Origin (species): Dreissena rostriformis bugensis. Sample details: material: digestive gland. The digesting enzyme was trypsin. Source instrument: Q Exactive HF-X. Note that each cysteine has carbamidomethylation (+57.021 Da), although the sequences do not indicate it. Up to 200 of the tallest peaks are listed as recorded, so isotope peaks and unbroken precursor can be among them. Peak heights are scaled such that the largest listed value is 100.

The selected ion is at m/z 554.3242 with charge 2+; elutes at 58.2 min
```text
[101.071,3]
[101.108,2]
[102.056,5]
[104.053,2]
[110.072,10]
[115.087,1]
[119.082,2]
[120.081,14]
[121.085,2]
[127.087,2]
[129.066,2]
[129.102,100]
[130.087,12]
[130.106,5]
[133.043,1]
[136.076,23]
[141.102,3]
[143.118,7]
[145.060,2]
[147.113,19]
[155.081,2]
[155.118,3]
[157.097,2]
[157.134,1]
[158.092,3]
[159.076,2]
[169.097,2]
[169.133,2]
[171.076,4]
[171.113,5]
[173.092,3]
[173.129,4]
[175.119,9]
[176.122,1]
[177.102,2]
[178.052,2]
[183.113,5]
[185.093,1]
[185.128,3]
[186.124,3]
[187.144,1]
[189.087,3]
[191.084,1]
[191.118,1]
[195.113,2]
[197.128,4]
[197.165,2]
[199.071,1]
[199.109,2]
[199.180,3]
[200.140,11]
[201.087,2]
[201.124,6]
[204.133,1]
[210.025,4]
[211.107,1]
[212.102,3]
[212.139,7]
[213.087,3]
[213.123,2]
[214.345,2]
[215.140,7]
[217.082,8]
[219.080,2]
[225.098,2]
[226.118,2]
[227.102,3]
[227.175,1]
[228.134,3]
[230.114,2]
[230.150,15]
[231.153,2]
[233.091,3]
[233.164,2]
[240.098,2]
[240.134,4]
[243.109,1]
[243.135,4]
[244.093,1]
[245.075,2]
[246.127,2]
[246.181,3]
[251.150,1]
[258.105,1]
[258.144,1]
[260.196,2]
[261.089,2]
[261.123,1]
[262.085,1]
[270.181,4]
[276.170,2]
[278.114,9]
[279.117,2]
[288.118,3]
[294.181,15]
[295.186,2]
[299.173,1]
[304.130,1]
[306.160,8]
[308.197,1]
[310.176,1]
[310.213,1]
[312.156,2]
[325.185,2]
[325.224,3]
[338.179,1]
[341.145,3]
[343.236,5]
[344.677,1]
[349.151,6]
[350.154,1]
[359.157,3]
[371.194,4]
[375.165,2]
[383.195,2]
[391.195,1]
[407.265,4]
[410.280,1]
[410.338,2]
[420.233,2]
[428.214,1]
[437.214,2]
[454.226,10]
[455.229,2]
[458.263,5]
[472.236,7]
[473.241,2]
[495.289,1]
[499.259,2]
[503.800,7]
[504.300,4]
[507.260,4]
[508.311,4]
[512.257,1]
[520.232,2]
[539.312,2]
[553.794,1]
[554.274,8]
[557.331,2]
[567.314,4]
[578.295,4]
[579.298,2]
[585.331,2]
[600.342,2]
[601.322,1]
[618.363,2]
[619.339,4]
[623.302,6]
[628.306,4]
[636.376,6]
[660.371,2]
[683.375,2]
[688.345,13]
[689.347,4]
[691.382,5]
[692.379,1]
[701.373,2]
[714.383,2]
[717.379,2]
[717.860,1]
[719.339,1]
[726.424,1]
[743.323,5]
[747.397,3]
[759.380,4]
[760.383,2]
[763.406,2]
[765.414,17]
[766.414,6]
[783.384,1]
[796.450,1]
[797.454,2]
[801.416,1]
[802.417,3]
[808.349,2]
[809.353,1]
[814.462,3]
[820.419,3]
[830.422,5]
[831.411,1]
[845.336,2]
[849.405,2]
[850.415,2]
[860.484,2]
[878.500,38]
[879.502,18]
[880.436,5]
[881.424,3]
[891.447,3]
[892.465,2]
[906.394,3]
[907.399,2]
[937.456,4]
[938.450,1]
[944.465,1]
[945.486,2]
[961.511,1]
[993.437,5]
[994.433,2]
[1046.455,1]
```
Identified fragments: 147.11 (y1 +K); 294.18 (y2 +F); 407.27 (y3 +I); 508.31 (y4 +T); 636.38 (y5 +Q); 765.41 (y6 +E); 878.50 (y7 +L); 503.80 (y8 2+ +K); 230.15 (b2 +TK); 343.24 (b3 +L); 600.34 (b5 +EQ); 814.46 (b7 +TI); 129.10 (y1-H2O); 130.09 (y1-NH3); 276.17 (y2-H2O); 618.36 (y5-H2O); 619.34 (y5-NH3); 310.18 (y5-NH3 2+); 747.40 (y6-H2O); 860.48 (y7-H2O); 495.29 (y8-NH3 2+); 212.14 (b2-H2O); 213.12 (b2-NH3); 325.22 (b3-H2O); 683.38 (b6-H2O); 796.45 (b7-H2O); 341.15 (EQT-H2O internal); 359.16 (EQT internal); 371.19 (LEQ internal); 101.07 (Q immonium); 101.11 (K immonium); 102.06 (E immonium); 120.08 (F immonium); 121.09 (F immonium isotope); 130.11 (y1-H2O isotope); 231.15 (b2 isotope); 295.19 (y2 isotope); 504.30 (y8 2+ isotope); 766.41 (y6 isotope); 879.50 (y7 isotope)
Ranked matches:
* TKLEQTIFK [99%]
Mods: none; Cleavages seen: 8 of 8; Precursor neutral mass: 1106.634 Da